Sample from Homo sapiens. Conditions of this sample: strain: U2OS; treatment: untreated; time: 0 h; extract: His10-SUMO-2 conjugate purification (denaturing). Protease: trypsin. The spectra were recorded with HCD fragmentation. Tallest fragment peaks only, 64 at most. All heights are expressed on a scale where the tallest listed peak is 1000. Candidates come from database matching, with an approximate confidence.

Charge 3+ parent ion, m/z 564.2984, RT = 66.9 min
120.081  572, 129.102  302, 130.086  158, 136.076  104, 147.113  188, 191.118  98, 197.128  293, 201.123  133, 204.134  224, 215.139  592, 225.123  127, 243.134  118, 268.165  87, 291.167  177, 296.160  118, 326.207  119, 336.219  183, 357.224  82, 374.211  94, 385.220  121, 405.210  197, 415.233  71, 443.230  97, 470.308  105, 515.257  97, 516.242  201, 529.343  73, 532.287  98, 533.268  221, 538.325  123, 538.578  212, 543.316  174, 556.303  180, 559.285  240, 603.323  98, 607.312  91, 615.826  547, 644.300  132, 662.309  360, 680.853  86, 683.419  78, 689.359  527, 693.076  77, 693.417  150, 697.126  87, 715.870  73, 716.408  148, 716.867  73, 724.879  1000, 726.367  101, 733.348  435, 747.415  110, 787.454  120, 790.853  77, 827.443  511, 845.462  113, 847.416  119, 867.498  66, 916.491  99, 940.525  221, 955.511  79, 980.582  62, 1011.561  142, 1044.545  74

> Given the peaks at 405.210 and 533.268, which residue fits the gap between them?
Difference 128.058, in line with glutamine (Q) (residue mass 128.059).

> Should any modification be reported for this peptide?
Negative.

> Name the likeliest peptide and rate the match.
ELAFLRDLAEQNSGK (prob. 0.99)

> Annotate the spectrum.
y1 +K at 147.113, y2 +G at 204.134, y3 +S at 291.167, y4 +N at 405.210, y5 +Q at 533.268, y6 +E at 662.309, y7 +A at 733.348, y10++ +RDL at 559.285, y11++ +L at 615.826, y12++ +F at 689.359, y13++ +A at 724.879, b2 +EL at 243.134, y1-H2O at 129.102, y1-NH3 at 130.086, y5-H2O at 515.257, y5-NH3 at 516.242, y6-H2O at 644.300, y11-NH3++ at 607.312, y12-NH3++ at 680.853, y13-H2O++ at 715.870, b2-H2O at 225.123, b3-H2O at 296.160, b4-H2O at 443.230, b7-H2O at 827.443, b8-H2O at 940.525, b9-H2O at 1011.561, a2 at 215.139, internal LRD at 385.220, internal FLRD at 532.287, Imm-F at 120.081

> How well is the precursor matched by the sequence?
The computed m/z is 564.2968; the error is therefore +2.8 ppm.

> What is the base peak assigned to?
m/z 724.879 is y13++: the last 13 residues (AFLRDLAEQNSGK), charge 2+.